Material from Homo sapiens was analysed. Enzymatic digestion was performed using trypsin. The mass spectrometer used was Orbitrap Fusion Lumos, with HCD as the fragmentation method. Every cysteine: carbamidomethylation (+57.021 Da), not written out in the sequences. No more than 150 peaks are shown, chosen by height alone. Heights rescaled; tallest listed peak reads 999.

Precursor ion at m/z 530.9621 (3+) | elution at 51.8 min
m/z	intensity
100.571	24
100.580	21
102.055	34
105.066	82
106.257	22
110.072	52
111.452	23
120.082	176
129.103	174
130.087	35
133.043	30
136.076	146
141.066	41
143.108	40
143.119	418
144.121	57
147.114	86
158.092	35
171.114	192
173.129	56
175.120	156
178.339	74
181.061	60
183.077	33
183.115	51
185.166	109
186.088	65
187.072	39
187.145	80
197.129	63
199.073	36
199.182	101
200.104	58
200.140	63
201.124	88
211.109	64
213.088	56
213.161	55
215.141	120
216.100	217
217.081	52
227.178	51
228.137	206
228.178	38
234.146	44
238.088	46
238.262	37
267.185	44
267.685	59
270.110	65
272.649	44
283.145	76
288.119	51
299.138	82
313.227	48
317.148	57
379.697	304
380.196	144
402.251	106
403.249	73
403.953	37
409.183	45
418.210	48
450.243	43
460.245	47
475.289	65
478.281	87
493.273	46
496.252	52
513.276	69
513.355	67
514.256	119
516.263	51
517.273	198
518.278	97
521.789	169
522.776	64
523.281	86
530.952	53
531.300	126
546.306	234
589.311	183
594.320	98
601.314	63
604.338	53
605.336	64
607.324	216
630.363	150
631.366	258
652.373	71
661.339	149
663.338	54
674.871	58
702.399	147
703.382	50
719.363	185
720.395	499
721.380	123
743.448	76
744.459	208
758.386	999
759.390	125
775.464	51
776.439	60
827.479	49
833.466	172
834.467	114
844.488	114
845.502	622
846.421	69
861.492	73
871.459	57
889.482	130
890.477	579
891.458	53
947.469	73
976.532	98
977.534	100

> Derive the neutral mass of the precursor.
1589.864 Da, from (m/z − 1.00728) × 3.

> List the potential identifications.
ELHINLIPN(+0.98)KQDR - high

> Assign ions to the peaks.
| m/z | ion |
|---|---|
| 102.06 | a1 |
| 110.07 | Imm-H |
| 158.09 | y1-17 |
| 175.12 | y1 |
| 215.14 | a2 |
| 379.70 | y6(2+) |
| 380.20 | y6(2+) isotope |
| 418.21 | y3 |
| 478.28 | int(LHIN) |
| 493.27 | b4 |
| 523.28 | b9(2+) |
| 546.31 | y4 |
| 589.31 | b5-18 |
| 607.32 | b5 |
| 661.34 | y5 |
| 674.87 | y11(2+) |
| 702.40 | b6-18 |
| 703.38 | b6-17 |
| 720.40 | b6 |
| 758.39 | y6 |
| 759.39 | y6 isotope |
| 871.46 | y7 |

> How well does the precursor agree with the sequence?
The m/z should be 530.9581 in theory, so the error is +7.5 ppm.

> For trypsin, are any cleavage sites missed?
Total missed: 1 (after K10).

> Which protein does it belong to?
Heat shock protein HSP 90-alpha (HSP90AA1, P07900), residues 75 to 87.

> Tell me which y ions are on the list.
y1, y3, y4, y5, y6, y7 and y11.